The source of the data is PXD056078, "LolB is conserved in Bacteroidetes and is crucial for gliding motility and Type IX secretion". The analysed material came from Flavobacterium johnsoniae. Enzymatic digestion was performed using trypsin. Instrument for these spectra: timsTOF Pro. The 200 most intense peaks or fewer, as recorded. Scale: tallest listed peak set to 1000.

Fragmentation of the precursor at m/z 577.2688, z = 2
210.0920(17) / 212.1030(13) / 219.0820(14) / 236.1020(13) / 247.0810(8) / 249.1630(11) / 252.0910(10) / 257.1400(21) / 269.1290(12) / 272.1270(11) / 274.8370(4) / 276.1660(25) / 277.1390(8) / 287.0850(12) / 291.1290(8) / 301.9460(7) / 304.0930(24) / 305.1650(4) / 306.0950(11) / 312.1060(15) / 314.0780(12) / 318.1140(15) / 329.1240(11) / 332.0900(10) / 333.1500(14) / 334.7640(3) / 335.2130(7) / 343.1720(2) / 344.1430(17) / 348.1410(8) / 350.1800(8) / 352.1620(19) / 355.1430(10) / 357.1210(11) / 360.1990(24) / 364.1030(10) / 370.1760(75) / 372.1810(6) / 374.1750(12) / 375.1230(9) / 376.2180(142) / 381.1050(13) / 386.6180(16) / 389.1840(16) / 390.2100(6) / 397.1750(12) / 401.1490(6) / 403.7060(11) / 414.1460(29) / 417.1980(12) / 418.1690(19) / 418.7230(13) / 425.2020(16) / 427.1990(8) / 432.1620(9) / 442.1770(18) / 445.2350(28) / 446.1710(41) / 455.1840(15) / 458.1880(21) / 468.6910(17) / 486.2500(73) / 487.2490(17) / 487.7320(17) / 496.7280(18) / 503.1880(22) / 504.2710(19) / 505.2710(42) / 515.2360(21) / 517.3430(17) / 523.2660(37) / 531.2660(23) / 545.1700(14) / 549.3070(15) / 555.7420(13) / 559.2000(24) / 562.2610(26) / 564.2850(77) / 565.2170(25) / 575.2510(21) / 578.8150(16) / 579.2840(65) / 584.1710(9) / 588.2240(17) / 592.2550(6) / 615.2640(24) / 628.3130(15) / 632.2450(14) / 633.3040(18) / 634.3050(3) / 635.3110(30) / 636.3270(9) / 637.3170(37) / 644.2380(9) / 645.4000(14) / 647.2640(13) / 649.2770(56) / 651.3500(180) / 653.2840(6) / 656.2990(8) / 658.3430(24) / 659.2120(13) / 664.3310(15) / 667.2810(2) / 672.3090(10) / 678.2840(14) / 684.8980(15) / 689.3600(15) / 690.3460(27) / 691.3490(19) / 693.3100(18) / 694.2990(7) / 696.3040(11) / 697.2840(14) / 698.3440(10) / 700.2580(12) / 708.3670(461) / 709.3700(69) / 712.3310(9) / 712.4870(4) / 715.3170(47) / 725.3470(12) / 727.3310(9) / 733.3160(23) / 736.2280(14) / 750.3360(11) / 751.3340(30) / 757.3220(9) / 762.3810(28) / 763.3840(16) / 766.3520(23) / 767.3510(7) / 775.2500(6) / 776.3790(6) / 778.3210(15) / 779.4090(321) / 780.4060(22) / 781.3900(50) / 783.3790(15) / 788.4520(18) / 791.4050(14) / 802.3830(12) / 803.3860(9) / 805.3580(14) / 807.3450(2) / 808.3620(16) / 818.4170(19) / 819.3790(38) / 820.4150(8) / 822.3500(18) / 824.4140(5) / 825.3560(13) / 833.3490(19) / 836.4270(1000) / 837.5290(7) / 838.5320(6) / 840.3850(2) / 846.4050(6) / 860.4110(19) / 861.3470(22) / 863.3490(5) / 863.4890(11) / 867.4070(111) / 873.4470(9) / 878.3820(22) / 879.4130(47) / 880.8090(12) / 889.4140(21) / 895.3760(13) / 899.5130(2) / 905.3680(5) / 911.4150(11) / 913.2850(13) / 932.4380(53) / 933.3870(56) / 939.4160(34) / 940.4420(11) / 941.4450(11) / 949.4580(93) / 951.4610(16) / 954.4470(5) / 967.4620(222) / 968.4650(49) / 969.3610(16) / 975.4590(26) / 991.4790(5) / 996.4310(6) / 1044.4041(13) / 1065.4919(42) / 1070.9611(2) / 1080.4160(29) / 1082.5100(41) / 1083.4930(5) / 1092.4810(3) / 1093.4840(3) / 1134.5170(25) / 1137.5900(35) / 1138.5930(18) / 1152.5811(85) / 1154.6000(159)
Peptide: ADMGAGFQTQK
Posterior probability: 99%
Modifications: none
Molecular formula: C48H76N14O17S
Monoisotopic mass: 1152.5234 Da
Bonds covered: 8 of 10
Species: Flavobacterium johnsoniae
Specificity: one end was not made by the enzyme
Order not fixed by the main ion series: T9-K11
Peaks accounted for:
318.1140,b3
357.1210,b4-H2O
376.2180,y3
390.2100,y7²⁺
418.7230,y8²⁺
446.1710,b5
503.1880,b6
504.2710,y4
632.2450,b7-H2O
651.3500,y5
690.3460,y6-H2O
691.3490,y6-H2O isotope
708.3670,y6
709.3700,y6 isotope
762.3810,y7-NH3
763.3840,y7-NH3 isotope
778.3210,b8
779.4090,y7
780.4060,y7 isotope
818.4170,y8-H2O
836.4270,y8
861.3470,b9-H2O
949.4580,y9-H2O
967.4620,y9
968.4650,y9 isotope
1082.5100,y10